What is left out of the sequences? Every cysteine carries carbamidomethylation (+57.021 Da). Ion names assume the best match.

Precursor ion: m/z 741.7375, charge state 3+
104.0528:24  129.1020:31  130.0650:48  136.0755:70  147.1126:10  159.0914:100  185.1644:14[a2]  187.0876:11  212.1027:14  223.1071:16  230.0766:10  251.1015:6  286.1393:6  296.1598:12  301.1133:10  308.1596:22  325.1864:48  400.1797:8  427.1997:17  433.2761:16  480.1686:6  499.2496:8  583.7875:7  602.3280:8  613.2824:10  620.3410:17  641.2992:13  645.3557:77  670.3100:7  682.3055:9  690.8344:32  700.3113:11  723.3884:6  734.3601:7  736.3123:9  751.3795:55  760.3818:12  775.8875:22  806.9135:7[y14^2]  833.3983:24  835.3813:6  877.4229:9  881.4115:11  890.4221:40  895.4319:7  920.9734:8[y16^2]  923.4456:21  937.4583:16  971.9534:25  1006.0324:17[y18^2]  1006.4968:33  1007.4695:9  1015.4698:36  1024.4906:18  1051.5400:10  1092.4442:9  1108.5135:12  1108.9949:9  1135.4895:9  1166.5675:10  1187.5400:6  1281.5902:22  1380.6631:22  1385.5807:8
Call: VLGIEVPTRDDLKDIEPSAR (prob. 0.60)
Measured neutral mass: 2222.191 Da
Probably co-isolated: NPIPPTMWSYNDAVVDDKYDPDASKK (4+, m/z 742.35): 147.11 y1, 212.10 b2, 325.19 b3, 433.28 y4, 620.34 b6, 645.36 y6, 751.38 b7, 760.38 y7, 923.45 y8, 937.46 b8, 1024.49 b9, 1051.54 y9, 1166.57 y10, 1281.59 y11, 1380.66 y12

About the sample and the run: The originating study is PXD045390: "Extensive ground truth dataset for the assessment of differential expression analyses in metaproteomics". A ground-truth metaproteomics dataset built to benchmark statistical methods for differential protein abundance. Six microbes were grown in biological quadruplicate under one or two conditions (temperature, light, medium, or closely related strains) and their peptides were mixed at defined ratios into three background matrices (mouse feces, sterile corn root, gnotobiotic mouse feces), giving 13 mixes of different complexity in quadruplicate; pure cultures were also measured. Protease: trypsin. Data were collected with HCD fragmentation on Orbitrap Exploris 480.